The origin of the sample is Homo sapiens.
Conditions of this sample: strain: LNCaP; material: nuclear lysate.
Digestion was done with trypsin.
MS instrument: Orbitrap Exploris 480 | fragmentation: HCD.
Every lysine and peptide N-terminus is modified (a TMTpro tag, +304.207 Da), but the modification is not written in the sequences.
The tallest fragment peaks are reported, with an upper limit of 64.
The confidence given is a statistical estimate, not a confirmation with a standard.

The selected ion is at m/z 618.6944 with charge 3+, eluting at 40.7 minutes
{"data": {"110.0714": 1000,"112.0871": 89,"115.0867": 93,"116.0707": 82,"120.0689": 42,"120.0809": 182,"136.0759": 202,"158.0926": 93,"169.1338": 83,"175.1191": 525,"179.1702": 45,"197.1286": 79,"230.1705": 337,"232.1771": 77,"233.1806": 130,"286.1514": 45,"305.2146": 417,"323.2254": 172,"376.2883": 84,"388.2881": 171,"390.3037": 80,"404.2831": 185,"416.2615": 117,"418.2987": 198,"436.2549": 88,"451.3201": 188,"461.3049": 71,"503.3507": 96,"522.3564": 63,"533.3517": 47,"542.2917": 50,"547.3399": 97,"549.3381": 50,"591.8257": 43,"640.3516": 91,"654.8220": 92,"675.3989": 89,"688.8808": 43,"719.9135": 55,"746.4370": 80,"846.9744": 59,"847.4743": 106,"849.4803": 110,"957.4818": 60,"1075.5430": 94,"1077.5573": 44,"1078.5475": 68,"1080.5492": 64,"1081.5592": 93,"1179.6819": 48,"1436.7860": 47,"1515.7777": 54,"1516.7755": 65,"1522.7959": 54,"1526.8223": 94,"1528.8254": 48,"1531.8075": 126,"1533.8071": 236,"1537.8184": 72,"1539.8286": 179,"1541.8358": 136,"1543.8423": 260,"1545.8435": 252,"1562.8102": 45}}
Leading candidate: LEQAMKEIQR [99%]
Modified residues: only the fixed ones
Chemical formula: C68[13C]14H142N18[15N]4O23S
Calculated monoisotopic mass: 1853.0690 Da
Error: -4.1 ppm
Explained intensity: 24%
Backbone bonds with an ion: 6 of 9
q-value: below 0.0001
Taxon: Homo sapiens
Measured neutral mass: 1853.061 Da
Order taken from the database: M5-E7, I8-Q9
Fragment matches: 175.1191 -> y1, 305.2146 -> tag ion, 418.2987 -> b1, 416.2615 -> y3, 547.3399 -> b2, 158.0926 -> y1-NH3, 112.0871 -> imm R-NH3, 675.3989 -> b3, 390.3037 -> a1, 746.4370 -> b4, 719.9135 -> b7 2+, 1179.6819 -> y7, 1436.7860 -> y9, 286.1514 -> y2-NH3